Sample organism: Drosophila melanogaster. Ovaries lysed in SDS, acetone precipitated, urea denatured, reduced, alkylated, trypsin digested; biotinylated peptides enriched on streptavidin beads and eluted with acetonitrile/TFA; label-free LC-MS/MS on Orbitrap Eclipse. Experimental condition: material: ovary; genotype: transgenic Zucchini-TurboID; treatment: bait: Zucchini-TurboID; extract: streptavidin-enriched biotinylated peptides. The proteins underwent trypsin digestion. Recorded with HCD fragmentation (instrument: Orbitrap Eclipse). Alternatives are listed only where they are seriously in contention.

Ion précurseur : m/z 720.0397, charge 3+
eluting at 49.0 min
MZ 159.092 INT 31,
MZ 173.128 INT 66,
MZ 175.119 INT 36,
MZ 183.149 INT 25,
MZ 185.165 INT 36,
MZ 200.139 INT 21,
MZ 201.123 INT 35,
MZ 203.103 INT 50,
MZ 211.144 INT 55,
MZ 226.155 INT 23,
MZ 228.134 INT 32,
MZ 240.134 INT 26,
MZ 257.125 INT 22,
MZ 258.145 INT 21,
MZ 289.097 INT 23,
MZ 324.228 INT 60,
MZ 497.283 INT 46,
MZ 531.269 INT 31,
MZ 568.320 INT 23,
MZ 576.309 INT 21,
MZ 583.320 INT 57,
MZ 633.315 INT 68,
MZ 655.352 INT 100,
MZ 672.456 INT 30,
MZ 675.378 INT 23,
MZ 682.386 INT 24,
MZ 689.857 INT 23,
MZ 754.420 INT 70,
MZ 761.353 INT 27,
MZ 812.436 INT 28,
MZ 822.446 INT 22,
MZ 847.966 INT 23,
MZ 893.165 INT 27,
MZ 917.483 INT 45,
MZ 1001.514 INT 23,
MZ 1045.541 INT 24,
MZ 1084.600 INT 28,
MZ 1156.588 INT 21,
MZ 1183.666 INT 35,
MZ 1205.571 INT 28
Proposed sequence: (+57.02)-AQVNLVGTIC(+57.02)QYVSAPQPR
Chance of being right: 0.65
Alternative assignments: nothing close
Observed mass: 2157.097 Da
Fragment assignments:
ion	m/z
y1	175.119
int VGT-H2O	240.134
b2	257.125
int VGT	258.145
y4	497.283
y5	568.320
b5	583.320
y6	655.352
b6	682.386
y7	754.420
b8-H2O	822.446
y8	917.483
y9	1045.541
y10	1205.571